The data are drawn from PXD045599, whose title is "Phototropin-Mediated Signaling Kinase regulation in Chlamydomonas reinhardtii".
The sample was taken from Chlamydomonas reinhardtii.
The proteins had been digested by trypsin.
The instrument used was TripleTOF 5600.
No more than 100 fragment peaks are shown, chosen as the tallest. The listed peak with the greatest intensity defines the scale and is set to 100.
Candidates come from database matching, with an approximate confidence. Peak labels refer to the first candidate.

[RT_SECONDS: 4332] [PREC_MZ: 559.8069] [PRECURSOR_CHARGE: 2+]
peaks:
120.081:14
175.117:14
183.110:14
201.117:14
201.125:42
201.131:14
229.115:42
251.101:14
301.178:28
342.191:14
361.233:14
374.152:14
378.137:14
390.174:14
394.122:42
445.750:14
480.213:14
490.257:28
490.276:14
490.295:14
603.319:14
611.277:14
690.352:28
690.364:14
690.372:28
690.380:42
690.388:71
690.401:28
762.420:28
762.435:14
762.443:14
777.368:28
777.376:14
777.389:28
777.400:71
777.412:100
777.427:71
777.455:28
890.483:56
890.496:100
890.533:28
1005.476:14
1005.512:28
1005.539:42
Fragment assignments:
175.117	y1 +R
490.257	y4 +ESV
690.380	y6 +SL
777.412	y7 +S
890.496	y8 +L
445.750	y8(2+)
1005.512	y9 +D
229.115	b2 +LD
201.125	a2
Peptide matches:
#1 LDLSSLESVR, 99%
Mods: none
Chemical formula: C47H83N13O18
Theoretical neutral mass: 1117.5979 Da
Precursor mass error: +1.2 ppm
Backbone bonds with an ion: 6 of 9
Precursor neutral mass: 1117.599 Da
Residues whose order the peaks leave open: S5-L6, E7-V9